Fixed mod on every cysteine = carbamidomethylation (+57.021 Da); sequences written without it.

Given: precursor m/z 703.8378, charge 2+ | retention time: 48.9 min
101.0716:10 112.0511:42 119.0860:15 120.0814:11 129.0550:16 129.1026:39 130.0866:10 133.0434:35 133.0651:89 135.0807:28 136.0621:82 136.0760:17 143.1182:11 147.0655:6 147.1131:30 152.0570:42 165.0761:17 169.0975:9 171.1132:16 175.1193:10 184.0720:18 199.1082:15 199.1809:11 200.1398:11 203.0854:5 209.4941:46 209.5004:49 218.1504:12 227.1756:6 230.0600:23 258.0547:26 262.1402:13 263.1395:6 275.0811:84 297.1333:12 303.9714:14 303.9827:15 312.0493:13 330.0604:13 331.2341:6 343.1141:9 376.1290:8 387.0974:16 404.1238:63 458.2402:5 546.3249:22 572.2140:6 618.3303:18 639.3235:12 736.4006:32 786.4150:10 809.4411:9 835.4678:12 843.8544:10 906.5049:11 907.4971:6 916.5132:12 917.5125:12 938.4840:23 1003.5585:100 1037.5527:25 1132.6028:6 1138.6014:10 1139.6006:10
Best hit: CNEPAVW[Trp->Kynurenin]SQLAK [probable]
Chemical formula: C60H95N17O20S | Monoisotopic mass: 1405.6660 Da | Neutral mass: 1405.661 Da | Residues the ladder does not order: C1-N2, S8-Q9
What each peak is:
y9	1003.5585
b2	275.0811
b3	404.1238
y1-H2O	129.1026
a1	133.0434
y6	736.4006
y1	147.1131
b2-NH3	258.0547
y5	546.3249
b3-NH3	387.0974
y7	835.4678
y2	218.1504
y8	906.5049
y2-H2O	200.1398
y1-NH3	130.0866
imm. Q	101.0716
a3	376.1290
y10	1132.6028
y3	331.2341
b5	572.2140
int. PAVW[Trp->Kynurenin]	458.2402

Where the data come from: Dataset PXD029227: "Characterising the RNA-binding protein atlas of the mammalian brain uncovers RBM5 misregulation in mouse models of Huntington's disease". Sample organism: Mus musculus. Conditions of this sample: material: brain hemisphere dissociated cells; genotype: wild type (R6/2 littermate); treatment: UV cross-linked (254 nm); extract: oligo(dT) pull-down of RNA-bound peptides; method: Q Exactive HF, C18 nanoLC, DDA. The proteins had been digested by trypsin. The spectra were recorded with HCD fragmentation.